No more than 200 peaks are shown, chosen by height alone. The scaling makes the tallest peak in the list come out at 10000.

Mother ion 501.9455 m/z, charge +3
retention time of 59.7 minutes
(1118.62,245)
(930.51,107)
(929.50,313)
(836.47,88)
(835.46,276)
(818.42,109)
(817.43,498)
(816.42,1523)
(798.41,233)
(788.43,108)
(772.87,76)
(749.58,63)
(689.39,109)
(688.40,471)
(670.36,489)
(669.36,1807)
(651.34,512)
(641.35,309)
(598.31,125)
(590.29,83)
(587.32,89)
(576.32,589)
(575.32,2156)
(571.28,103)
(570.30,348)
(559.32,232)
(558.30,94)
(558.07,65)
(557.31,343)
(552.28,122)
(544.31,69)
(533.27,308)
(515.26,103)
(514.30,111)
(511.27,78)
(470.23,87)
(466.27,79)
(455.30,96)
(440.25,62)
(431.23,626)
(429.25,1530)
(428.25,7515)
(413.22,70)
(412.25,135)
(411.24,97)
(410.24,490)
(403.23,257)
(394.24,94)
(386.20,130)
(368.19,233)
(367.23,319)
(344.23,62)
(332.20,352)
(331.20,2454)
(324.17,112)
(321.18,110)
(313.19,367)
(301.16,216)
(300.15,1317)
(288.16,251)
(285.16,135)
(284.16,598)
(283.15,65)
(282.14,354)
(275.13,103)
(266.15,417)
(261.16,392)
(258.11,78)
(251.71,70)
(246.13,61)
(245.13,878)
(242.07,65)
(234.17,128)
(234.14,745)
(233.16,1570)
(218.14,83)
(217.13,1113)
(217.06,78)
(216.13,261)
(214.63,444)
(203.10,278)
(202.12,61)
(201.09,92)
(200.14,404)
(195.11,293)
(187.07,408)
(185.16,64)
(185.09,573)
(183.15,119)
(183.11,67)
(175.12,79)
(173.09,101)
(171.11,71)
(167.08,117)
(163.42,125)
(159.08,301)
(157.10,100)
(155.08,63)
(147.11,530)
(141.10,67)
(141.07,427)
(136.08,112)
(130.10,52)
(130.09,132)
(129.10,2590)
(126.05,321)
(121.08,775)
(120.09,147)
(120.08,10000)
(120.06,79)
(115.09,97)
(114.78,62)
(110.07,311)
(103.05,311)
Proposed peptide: ADAKPSVFIFPPSK
How sure: 99%
PTMs: none
Elemental formula: C72H110N16O19
Monoisotopic mass: 1502.8133 Da
Share of listed intensity explained: 84%
Cleavages seen: 10 of 13
Order taken from the database: A1-D2, P5-V7
Peak assignments: 147.11 is y_1+; 234.14 is y_2+; 331.20 is y_3+; 428.25 is y_4+; 214.63 is y_4++; 575.32 is y_5+; 288.16 is y_5++; 688.40 is y_6+; 1118.62 is y_10+; 187.07 is b_2+; 258.11 is b_3+; 386.20 is b_4+; 669.36 is b_7+; 816.42 is b_8+; 929.50 is b_9+; 587.32 is b_11++; 129.10 is y_1-H2O+; 130.09 is y_1-NH3+; 216.13 is y_2-H2O+; 313.19 is y_3-H2O+; 157.10 is y_3-H2O++; 410.24 is y_4-H2O+; 557.31 is y_5-H2O+; 368.19 is b_4-H2O+; 185.09 is b_4-NH3++; 552.28 is b_6-H2O+; 651.34 is b_7-H2O+; 798.41 is b_8-H2O+; 159.08 is a_2+; 788.43 is a_8+; 195.11 is int. PP; 200.14 is int. AK; 217.13 is int. FP-CO; 233.16 is int. FI-CO; 245.13 is int. FP; 261.16 is int. FI; 266.15 is int. PSV-H2O; 282.14 is int. PPS; 284.16 is int. PSV; 412.25 is int. KPSV; 431.23 is int. PSVF; 120.08 is imm(F); 121.08 is imm(F) isotope; 130.10 is y_1-H2O+ isotope; 218.14 is int. FP-CO isotope; 234.17 is int. FI-CO isotope; 246.13 is int. FP isotope; 283.15 is int. PPS isotope; 285.16 is int. PSV isotope; 332.20 is y_3+ isotope; 411.24 is y_4-H2O+ isotope; 429.25 is y_4+ isotope; 576.32 is y_5+ isotope; 670.36 is b_7+ isotope; 817.43 is b_8+ isotope; 930.51 is b_9+ isotope

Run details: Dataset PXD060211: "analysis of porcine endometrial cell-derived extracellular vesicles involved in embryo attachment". This one is from Sus scrofa domesticus. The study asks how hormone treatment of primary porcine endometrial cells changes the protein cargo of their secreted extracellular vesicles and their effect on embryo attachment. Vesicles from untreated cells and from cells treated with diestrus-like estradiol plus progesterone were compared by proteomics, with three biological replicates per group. Sample conditions: strain: primary endometrial cells; material: extracellular vesicles from cell culture medium; medium: DMEM without fetal bovine serum. Digestion enzyme: trypsin. Tandem mass spectra were obtained on Q Exactive.